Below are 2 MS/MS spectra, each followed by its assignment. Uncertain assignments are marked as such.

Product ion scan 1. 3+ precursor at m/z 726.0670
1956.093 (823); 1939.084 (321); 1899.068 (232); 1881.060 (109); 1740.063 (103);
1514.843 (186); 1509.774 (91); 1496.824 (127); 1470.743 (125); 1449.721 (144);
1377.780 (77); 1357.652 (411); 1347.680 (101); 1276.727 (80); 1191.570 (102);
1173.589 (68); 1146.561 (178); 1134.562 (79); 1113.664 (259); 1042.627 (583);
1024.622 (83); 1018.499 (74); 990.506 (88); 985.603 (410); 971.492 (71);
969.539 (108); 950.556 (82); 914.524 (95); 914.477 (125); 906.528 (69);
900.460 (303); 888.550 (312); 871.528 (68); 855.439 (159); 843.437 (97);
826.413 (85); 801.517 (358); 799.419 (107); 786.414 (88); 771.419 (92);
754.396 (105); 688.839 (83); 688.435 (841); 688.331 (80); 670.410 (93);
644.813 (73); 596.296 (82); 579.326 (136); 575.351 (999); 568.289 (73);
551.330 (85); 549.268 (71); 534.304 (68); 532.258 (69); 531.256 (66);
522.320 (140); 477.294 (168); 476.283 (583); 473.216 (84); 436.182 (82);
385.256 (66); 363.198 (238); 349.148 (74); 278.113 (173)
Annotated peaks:
* 278.113 = b(2)
* 349.148 = b(3)
* 363.198 = y(3)
* 436.182 = b(4)
* 473.216 = internal-HTYA
* 476.283 = y(4)
* 531.256 = b(5)-H2O
* 532.258 = b(9)++
* 549.268 = b(5)
* 575.351 = y(5)
* 596.296 = b(11)++
* 644.813 = b(12)++
* 688.331 = b(13)++
* 688.435 = y(6)
* 688.839 = b(13)++ isotope
* 771.419 = a(7)
* 799.419 = b(7)
* 801.517 = y(7)
* 871.528 = y(8)-NH3
* 888.550 = y(8)
* 900.460 = b(8)
* 914.524 = y(17)++
* 969.539 = y(19)-H2O++
* 985.603 = y(9)
* 1024.622 = y(10)-H2O
* 1042.627 = y(10)
* 1113.664 = y(11)
* 1134.562 = b(10)
* 1191.570 = b(11)
* 1276.727 = y(12)
* 1357.652 = b(13)-H2O
* 1377.780 = y(13)
* 1470.743 = b(14)-H2O
* 1496.824 = y(14)-H2O
* 1514.843 = y(14)
* 1881.060 = y(18)-H2O
* 1899.068 = y(18)
* 1939.084 = y(19)-NH3
* 1956.093 = y(19)
Hits:
1. (cam)-YGASLLHTYAGPSLLVLSTR 75%

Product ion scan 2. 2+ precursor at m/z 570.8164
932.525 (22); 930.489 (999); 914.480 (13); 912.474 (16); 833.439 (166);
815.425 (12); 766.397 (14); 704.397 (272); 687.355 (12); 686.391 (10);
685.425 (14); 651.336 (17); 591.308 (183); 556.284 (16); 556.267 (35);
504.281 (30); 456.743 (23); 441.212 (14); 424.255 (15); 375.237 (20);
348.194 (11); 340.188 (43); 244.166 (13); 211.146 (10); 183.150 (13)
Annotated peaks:
* 183.150 = a(2)
* 211.146 = b(2)
* 340.188 = internal-IPE
* 375.237 = y(3)
* 456.743 = y(8)-H2O++
* 504.281 = y(4)
* 556.267 = internal-PELSE
* 591.308 = y(5)
* 686.391 = y(6)-H2O
* 687.355 = y(6)-NH3
* 704.397 = y(6)
* 766.397 = b(7)
* 815.425 = y(7)-H2O
* 833.439 = y(7)
* 912.474 = y(8)-H2O
* 930.489 = y(8)
Hits:
1. PIPELSELSR 99%
Molecular formula: C50H85N13O17; Precursor mass error: -0.3 ppm

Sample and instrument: Biological source: Mus musculus. Experimental condition: material: bone marrow myeloma cells; treatment: immunoprecipitation with anti-YBX1 antibody; extract: YBX1 immunoprecipitate, in-gel trypsin digest. The protein sample was treated with trypsin for digestion. Peptides were fragmented with CID and the spectra were recorded on Q Exactive HF.